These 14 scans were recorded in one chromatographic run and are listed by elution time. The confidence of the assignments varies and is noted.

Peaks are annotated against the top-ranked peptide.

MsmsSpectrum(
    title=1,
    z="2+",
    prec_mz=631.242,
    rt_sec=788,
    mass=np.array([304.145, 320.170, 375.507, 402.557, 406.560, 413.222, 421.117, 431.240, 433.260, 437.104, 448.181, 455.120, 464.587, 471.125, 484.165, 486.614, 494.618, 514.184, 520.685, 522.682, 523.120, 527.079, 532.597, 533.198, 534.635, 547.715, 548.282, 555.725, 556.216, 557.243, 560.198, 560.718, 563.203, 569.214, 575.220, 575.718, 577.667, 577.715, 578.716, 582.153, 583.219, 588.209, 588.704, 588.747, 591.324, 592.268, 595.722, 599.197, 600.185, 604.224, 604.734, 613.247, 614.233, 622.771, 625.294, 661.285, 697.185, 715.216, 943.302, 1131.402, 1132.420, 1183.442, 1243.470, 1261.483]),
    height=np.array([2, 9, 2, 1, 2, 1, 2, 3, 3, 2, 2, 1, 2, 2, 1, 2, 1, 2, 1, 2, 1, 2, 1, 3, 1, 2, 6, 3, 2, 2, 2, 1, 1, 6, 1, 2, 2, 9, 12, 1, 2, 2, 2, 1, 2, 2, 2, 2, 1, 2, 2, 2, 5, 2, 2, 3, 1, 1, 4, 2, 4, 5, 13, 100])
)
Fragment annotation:
431.24: y4
320.17: b2
433.26: b3
548.28: b4
413.22: y4-18
697.19: y6-17
1261.48: precursor
Proposed sequence: YRIDDDQAGR plus an iron(III) ion in place of three protons (+52.911 Da), site not determined
Assignment confidence: very low

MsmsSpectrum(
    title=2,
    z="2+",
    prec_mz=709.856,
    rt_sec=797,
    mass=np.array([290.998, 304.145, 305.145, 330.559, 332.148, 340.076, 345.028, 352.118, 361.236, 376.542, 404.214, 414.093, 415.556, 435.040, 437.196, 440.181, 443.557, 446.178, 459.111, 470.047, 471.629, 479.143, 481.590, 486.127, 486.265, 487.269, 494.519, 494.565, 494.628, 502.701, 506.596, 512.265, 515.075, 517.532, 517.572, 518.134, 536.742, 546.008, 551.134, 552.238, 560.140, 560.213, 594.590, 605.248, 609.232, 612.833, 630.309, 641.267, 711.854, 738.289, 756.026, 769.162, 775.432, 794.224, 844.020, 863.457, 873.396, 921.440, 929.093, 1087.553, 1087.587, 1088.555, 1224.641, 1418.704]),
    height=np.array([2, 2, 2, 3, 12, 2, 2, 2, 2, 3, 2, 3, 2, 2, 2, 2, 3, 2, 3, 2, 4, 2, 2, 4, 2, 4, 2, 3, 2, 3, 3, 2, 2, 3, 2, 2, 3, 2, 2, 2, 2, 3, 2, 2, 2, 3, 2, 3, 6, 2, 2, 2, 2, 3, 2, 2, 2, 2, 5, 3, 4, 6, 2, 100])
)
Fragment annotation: none made
Proposed sequence: no peptide assigned

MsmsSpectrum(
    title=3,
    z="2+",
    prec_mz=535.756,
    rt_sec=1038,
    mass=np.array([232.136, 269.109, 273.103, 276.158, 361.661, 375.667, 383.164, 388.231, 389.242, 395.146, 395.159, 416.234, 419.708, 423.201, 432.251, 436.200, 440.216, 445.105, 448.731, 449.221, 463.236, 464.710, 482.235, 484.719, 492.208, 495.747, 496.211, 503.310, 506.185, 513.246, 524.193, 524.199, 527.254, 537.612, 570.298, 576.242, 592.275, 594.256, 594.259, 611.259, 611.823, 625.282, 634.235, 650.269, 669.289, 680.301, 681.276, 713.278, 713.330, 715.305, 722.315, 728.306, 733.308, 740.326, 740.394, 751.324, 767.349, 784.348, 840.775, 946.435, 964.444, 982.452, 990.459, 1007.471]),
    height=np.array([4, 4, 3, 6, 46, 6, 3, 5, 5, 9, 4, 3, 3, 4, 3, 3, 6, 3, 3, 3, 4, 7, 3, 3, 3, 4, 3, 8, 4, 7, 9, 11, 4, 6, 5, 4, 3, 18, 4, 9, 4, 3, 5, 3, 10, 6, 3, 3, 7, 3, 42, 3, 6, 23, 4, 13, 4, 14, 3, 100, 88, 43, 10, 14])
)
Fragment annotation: none made
Proposed sequence: unassigned

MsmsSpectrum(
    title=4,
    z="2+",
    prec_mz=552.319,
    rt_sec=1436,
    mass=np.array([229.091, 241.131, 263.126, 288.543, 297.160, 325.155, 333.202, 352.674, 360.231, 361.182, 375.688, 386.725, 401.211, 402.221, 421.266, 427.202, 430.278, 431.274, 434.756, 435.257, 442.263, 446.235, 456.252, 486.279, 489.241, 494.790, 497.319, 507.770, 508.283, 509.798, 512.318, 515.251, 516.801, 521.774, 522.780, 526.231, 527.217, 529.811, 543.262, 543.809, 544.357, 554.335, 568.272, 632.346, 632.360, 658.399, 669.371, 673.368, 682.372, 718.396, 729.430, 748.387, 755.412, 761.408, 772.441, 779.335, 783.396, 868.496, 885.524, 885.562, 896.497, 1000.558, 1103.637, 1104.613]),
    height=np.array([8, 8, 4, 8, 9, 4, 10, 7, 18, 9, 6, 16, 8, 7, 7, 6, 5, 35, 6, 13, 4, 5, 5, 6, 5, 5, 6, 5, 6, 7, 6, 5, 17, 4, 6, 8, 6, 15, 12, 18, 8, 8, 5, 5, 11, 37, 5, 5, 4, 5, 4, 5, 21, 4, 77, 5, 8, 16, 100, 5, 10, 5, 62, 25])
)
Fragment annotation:
360.23: y2
431.27: y3
544.36: y4
658.40: y5
772.44: y6
386.73: y6^2+
885.52: y7
516.80: y8^2+
446.24: b4
673.37: b6
755.41: y6-17
868.50: y7-17
434.76: y7-17^2+
508.28: y8-17^2+
543.26: b5-17
543.81: precursor-17^2+
1103.64: precursor
229.09: internal NN
Proposed sequence: AFLNNIAK[Carbamidomethyl]R
Assignment confidence: moderate

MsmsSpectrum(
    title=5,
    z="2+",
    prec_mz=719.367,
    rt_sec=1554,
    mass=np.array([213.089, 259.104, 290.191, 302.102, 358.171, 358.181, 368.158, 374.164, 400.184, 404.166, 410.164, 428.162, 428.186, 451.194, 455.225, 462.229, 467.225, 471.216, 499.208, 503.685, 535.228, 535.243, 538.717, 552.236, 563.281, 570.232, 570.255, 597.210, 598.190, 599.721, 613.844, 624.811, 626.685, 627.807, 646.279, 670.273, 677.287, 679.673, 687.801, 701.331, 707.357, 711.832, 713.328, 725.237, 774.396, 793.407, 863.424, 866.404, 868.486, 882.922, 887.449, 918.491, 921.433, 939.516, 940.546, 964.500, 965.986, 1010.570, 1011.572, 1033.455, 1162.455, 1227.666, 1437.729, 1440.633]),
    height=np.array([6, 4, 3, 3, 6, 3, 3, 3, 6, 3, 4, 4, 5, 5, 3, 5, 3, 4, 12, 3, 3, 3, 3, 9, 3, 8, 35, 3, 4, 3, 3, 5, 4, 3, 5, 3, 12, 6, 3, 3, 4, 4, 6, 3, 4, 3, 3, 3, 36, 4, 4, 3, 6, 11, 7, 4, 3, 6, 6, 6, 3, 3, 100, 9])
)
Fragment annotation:
462.23: y4
868.49: y8
939.52: y9
1010.57: y10
213.09: b2
499.21: b6
570.26: b7
863.42: b10
410.16: b5-18
552.24: b7-18
471.22: a6
1437.73: precursor
1011.57: y10 isotope
Proposed sequence: PDSGAAAPPVIDTAR
Assignment confidence: high
Modifications: none
Formula: C61H100N18O22
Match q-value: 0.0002
Protein's organism: Caulobacter vibrioides

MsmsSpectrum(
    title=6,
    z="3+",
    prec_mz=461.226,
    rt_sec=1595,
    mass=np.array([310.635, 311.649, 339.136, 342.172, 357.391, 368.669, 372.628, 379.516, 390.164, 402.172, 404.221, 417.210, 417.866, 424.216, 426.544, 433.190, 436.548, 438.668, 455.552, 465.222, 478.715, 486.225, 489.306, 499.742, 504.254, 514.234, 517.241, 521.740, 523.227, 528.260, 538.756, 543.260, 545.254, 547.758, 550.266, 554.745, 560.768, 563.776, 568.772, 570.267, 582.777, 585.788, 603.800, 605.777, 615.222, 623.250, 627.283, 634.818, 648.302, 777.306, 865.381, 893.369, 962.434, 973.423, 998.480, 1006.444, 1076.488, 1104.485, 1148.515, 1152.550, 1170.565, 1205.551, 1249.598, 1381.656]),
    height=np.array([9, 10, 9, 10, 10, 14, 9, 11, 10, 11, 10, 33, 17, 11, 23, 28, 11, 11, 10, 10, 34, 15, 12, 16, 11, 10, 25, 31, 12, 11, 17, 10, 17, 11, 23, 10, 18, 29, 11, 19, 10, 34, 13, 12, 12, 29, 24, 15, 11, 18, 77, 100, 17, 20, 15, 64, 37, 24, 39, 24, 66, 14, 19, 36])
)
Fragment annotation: none made
Proposed sequence: no confident match

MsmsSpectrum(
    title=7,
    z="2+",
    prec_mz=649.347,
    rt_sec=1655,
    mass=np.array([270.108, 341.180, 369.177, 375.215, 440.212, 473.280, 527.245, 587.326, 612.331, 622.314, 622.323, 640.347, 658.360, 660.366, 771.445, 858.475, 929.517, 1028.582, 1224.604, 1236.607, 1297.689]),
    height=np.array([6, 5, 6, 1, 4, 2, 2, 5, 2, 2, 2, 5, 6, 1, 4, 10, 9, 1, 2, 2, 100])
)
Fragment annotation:
473.28: y4
587.33: y5
658.36: y6
771.45: y7
858.48: y8
929.52: y9
1028.58: y10
270.11: b3
369.18: b4
440.21: b5
527.25: b6
622.32: b7-18
341.18: a4
640.35: precursor-18^2+
1297.69: precursor
Proposed sequence: PGDVASLANVQAR
Assignment confidence: very high
Modifications: none
Formula: C54H92N18O19
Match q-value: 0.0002
Protein's organism: Caulobacter vibrioides

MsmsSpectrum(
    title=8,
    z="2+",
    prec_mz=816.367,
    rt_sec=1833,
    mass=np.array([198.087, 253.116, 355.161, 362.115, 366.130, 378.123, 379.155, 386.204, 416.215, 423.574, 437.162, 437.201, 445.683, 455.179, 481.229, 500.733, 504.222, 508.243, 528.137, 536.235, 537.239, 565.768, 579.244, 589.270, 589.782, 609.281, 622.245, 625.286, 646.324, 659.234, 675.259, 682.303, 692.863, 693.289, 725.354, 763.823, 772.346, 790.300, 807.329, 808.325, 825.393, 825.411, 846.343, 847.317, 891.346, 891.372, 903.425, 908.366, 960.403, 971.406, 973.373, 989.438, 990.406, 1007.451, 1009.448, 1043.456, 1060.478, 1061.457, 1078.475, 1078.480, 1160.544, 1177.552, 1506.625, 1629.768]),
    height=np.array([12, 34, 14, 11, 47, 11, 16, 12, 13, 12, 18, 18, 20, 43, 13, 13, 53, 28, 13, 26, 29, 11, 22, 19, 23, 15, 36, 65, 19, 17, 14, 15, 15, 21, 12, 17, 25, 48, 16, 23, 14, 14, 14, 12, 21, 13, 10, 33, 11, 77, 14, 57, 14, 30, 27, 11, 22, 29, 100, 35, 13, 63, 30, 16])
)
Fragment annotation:
253.12: y2
455.18: y4
625.29: y6
825.39: y8
379.16: b3
622.25: b5
693.29: b6
807.33: b7
908.37: b8
1007.45: b9
1078.48: b10
1177.55: b11
437.16: y4-18
536.24: y5-18
790.30: b7-17
891.35: b8-17
989.44: b9-18
990.41: b9-17
1060.48: b10-18
1061.46: b10-17
1160.54: b11-17
366.13: internal SDY
386.20: internal ANTV
Proposed sequence: TYNNEANTVAVSDYA
Assignment confidence: very high
Modifications: none
Formula: C69H102N18O28
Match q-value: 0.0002
Protein's organism: Caulobacter vibrioides

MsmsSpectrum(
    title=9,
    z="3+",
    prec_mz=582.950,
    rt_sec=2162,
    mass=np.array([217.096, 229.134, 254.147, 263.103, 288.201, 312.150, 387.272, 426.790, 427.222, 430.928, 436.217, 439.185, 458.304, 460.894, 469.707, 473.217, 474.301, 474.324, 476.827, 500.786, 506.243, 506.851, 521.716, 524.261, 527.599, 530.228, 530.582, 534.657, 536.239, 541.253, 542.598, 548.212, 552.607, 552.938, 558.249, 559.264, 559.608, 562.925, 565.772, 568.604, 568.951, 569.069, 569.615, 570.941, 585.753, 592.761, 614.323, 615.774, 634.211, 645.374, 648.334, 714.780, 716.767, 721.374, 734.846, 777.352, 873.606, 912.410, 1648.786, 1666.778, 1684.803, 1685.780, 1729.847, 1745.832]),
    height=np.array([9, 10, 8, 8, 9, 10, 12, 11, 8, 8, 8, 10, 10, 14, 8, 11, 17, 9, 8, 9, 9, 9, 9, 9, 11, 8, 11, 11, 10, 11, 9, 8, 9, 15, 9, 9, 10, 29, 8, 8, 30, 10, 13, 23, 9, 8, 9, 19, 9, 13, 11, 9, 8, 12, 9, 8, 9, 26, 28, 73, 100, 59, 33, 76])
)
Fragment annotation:
288.20: y2
387.27: y3
474.30: y4
645.37: y6
912.41: y8
506.24: y9^2+
263.10: b2
Proposed sequence: DFFKPTVQDGNSVLR with an aluminium ion in place of three protons (+23.958 Da); the site is not settled
Assignment confidence: low

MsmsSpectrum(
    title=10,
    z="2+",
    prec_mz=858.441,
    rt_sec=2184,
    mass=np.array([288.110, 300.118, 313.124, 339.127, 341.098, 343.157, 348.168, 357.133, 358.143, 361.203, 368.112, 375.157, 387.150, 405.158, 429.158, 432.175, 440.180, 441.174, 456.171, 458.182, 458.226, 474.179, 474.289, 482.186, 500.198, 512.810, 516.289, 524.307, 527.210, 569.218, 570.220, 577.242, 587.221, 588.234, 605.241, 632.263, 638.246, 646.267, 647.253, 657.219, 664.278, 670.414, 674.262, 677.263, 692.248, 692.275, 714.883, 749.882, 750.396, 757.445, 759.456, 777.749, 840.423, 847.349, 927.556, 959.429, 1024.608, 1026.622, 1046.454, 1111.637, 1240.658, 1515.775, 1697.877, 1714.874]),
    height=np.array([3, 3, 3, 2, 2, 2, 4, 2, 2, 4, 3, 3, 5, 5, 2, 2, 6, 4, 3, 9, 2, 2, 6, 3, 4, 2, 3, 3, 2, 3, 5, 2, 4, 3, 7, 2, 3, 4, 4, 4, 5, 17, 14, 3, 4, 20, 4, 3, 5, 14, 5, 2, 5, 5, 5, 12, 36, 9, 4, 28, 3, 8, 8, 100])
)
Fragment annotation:
361.20: y3
474.29: y4
670.41: y6
757.45: y7
927.56: y9
1024.61: y10
512.81: y10^2+
1111.64: y11
1240.66: y12
714.88: y14^2+
1515.78: y15
375.16: b4
605.24: b6
692.28: b7
959.43: b10
1046.45: b11
749.88: y15-17^2+
357.13: b4-18
458.18: b5-18
587.22: b6-18
674.26: b7-18
577.24: a6
664.28: a7
524.31: internal PVLDV
Proposed sequence: AESSTESPGLSPVLDVK
Assignment confidence: very high
Modifications: none
Formula: C73H122N18O29
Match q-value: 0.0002
Protein's organism: Caulobacter vibrioides

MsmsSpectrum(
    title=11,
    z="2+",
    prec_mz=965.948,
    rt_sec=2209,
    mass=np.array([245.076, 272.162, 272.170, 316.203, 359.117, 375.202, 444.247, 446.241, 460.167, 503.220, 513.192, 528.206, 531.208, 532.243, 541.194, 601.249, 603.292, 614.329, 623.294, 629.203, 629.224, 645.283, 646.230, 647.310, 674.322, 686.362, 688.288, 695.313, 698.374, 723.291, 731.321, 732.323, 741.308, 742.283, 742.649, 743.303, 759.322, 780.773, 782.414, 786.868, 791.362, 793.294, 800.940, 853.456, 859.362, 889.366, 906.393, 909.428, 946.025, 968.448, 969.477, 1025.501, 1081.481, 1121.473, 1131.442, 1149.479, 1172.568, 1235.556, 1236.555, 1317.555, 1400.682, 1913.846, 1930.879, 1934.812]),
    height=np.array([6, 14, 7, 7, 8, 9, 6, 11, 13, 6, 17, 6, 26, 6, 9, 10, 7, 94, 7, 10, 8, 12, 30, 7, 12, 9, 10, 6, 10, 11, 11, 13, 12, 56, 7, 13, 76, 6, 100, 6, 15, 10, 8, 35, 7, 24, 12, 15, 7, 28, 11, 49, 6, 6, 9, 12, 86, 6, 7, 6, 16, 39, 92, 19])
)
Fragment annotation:
375.20: y3
446.24: y4
614.33: y6
782.41: y8
853.46: y9
1025.50: y11
1172.57: y12
1400.68: y14
245.08: b2
359.12: b3
460.17: b4
531.21: b5
646.23: b6
759.32: b7
906.39: b8
1149.48: b11
1317.56: b13
513.19: b5-18
629.20: b6-17
741.31: b7-18
742.28: b7-17
889.37: b8-17
1131.44: b11-18
731.32: a7
1121.47: a11
1930.88: precursor
Proposed sequence: DENTADIFGDAPAPAAEAR
Assignment confidence: very high
Modifications: none
Formula: C81H123N23O32
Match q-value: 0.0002
Protein's organism: Caulobacter vibrioides

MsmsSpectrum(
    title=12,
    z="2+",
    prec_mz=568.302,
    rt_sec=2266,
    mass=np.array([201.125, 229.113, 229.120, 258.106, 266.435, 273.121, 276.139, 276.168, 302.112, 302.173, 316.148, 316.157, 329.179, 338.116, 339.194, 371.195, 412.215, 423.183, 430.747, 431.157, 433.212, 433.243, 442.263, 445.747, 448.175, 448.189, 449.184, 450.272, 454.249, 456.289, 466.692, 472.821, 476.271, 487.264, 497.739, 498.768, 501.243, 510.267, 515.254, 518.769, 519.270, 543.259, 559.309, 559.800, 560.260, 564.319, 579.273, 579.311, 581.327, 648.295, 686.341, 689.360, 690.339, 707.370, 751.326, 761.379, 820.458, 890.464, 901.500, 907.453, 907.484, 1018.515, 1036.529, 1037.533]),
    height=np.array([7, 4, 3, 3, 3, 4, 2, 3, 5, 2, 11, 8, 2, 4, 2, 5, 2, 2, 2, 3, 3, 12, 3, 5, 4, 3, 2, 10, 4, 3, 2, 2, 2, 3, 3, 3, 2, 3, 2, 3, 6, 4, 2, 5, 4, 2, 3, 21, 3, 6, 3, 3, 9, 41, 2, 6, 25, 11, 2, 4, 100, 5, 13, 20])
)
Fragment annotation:
450.27: y3
579.31: y4
707.37: y5
820.46: y6
907.48: y7
454.25: y7^2+
1036.53: y8
518.77: y8^2+
229.12: b2
316.15: b3
686.34: b6
433.24: y3-17
689.36: y5-18
690.34: y5-17
890.46: y7-17
1018.52: y8-18
201.13: a2
559.31: precursor-18^2+
559.80: precursor-17^2+
329.18: internal SIQ
371.20: internal IQE
Proposed sequence: VESIQEW[Trp->Kynurenin]LK
Assignment confidence: high
Modifications: oxidation to kynurenine on W7
Formula: C51H82N12O17
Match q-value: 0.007
Protein's organism: Caulobacter vibrioides

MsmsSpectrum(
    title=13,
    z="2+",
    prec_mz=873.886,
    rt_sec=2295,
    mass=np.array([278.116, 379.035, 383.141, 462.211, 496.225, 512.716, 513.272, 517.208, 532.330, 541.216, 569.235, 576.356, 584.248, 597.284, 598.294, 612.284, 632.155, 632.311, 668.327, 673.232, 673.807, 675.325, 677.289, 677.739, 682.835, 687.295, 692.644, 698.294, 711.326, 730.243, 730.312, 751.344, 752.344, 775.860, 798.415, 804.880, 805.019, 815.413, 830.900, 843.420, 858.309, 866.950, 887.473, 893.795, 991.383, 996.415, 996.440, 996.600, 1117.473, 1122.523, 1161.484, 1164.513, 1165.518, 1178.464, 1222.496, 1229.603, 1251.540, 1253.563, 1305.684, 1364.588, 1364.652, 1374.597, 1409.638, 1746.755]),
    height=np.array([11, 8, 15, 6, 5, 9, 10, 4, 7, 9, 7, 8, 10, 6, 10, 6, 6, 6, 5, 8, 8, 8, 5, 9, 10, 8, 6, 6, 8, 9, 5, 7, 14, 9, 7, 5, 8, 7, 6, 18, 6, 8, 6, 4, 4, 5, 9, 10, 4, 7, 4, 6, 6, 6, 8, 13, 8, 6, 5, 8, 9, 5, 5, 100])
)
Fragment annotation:
383.14: y3
496.23: y4
751.34: y7
1117.47: y11
996.42: b10
1164.51: b12
1251.54: b13
711.33: b15^2+
612.28: b6-18
673.81: b14-18^2+
775.86: b16-18^2+
1746.76: precursor
1165.52: b12 isotope
Proposed sequence: LGIC[Carbamidomethyl]GEHGGDPASIGFC[Carbamidomethyl]
Assignment confidence: high
Modifications: carbamidomethylation on C4 and carbamidomethylation on C17
Formula: C73H111N21O25S2
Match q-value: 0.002
Protein's organism: Caulobacter vibrioides

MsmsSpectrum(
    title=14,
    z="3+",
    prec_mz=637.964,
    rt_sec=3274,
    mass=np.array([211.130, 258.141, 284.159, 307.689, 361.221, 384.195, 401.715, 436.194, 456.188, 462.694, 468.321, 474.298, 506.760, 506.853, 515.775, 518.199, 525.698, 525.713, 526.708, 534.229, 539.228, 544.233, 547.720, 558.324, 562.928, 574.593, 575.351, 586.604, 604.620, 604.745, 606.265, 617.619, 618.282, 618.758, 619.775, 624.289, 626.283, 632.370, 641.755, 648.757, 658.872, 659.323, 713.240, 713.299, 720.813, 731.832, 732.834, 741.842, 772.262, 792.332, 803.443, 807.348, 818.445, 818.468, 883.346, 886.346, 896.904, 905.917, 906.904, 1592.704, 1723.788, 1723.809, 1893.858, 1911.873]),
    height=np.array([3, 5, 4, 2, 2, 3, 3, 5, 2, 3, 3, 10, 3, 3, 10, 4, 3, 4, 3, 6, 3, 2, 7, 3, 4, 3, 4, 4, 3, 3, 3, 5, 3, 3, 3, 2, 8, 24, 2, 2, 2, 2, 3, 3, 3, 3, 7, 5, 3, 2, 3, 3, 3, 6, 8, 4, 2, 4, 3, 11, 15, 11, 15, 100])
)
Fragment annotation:
361.22: y3
474.30: y4
575.35: y5
632.37: y6
818.45: y7
515.78: y9^2+
1723.79: y15
905.92: y16^2+
558.32: y5-17
307.69: y6-18^2+
506.76: y9-18^2+
1592.70: y14-18
896.90: y16-18^2+
284.16: b3-18
1911.87: precursor
456.19: internal PDWG
Proposed sequence: TSLEDLGLPDWGTLSVR with an iron(III) ion in place of three protons (+52.911 Da); the site is not settled
Assignment confidence: high
Protein's organism: Caulobacter vibrioides

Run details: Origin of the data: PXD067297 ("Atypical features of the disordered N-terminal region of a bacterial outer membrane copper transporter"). The specimen is from Caulobacter vibrioides NA1000. Conditions of this sample: strain: NA1000; medium: PYE. Proteins were subjected to digestion with trypsin. The measurements were made on timsTOF Pro.